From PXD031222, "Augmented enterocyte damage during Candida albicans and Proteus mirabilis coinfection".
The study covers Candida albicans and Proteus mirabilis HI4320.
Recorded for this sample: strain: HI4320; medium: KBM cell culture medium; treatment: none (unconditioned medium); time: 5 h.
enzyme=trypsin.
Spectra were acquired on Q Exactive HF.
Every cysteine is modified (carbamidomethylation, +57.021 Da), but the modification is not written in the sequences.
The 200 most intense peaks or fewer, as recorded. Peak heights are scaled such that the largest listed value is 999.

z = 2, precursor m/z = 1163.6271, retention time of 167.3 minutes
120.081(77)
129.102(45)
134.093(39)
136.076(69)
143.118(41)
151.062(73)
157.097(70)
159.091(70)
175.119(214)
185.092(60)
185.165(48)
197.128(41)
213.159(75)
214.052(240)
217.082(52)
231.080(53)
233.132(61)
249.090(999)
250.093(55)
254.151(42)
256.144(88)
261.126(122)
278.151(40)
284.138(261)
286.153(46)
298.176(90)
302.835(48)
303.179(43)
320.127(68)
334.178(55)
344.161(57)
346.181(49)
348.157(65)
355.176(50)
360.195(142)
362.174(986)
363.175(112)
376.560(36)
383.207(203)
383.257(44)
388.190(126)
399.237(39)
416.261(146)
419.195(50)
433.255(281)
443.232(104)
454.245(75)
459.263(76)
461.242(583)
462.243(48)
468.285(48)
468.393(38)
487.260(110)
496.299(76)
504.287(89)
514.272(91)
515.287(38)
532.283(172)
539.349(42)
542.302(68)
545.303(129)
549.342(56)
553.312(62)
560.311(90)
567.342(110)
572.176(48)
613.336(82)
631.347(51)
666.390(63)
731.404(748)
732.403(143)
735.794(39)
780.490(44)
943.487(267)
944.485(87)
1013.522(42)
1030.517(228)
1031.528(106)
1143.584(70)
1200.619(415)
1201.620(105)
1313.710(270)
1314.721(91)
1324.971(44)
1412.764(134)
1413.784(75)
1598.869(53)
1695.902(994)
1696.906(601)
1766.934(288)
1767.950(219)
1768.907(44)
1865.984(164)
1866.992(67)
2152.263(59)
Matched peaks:
m/z 159.091: imm(W)
m/z 175.119: y1
m/z 185.092: b2-CH4SO
m/z 185.165: internal LV-CO
m/z 213.159: internal LV
m/z 231.080: b2-H2O
m/z 233.132: internal M(ox)L-CO
m/z 249.090: b2
m/z 250.093: b2 13C
m/z 256.144: internal PW-CO
m/z 261.126: internal M(ox)L
m/z 284.138: internal PW
m/z 286.153: y2-NH3
m/z 298.176: b3-CH4SO
m/z 303.179: y2
m/z 334.178: a3
m/z 344.161: b3-H2O
m/z 355.176: internal APW
m/z 360.195: internal M(ox)LV
m/z 362.174: b3
m/z 363.175: b3 13C
m/z 383.207: internal PWV
m/z 399.237: y3-NH3
m/z 416.261: y3
m/z 443.232: b4-H2O
m/z 454.245: internal VAPW
m/z 459.263: internal M(ox)LVV
m/z 461.242: b4
m/z 462.243: b4 13C
m/z 542.302: b5-H2O
m/z 545.303: y4
m/z 553.312: internal PWVLG
m/z 560.311: b5
m/z 613.336: b6-H2O
m/z 631.347: b6
m/z 731.404: y6
m/z 732.403: y6 13C
m/z 943.487: y8
m/z 944.485: y8 13C
m/z 1030.517: y9
m/z 1031.528: y9 13C
m/z 1200.619: y11
m/z 1201.620: y11 13C
m/z 1313.710: y12
m/z 1314.721: y12 13C
m/z 1412.764: y13
m/z 1695.902: y15
m/z 1696.906: y15 13C
m/z 1766.934: y16
m/z 1767.950: y16 13C
Candidate: TM(ox)LVVAPWVLGLSPDSVEIQR, probability 99%
Elemental formula: C105H172N26O31S | Theoretical neutral mass: 2325.2403 Da | Precursor error: -0.3 ppm | Share of listed intensity explained: 76% | Bonds covered: 15 of 20 | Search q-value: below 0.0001 | From protein: PTS system glucose-specific EIICB component (ptsG, B4F2E0) | Location: 92-112 | Protein's organism: Proteus mirabilis | Observed mass: 2325.240 Da | Order not fixed by the main ion series: T1-M2, P7-W8, G11-L12, P14-D15, S16-V17